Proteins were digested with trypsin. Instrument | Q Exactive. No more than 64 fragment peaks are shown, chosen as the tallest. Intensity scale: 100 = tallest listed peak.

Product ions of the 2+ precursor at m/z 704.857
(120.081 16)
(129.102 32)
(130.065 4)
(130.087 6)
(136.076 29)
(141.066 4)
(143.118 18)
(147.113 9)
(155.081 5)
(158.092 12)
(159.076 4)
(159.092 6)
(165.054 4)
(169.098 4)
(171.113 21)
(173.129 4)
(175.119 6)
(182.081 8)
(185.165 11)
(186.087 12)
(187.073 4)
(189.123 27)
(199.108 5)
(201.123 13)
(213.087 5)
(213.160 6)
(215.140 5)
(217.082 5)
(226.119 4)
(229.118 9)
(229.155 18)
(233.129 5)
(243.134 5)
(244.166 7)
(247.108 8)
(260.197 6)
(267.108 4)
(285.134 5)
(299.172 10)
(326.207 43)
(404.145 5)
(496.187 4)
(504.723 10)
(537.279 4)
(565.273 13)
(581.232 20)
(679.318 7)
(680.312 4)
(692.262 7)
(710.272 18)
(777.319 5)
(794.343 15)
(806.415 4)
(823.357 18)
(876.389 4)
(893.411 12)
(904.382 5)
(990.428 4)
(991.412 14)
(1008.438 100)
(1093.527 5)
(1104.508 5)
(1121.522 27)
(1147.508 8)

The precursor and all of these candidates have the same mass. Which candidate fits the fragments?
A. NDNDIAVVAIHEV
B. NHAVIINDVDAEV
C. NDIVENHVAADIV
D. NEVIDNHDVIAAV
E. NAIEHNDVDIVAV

Answer E: NAIEHNDVDIVAV.

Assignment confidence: 0.99
Fragment matches: 158.092 (a2), 171.113 (y2-H2O), 186.087 (b2), 189.123 (y2), 299.172 (b3), 504.723 (b9²⁺), 537.279 (a5), 565.273 (b5), 679.318 (b6), 777.319 (b7-NH3), 794.343 (b7), 876.389 (b8-NH3), 893.411 (b8), 990.428 (b9-H2O), 991.412 (b9-NH3), 1008.438 (b9), 1093.527 (a10), 1121.522 (b10)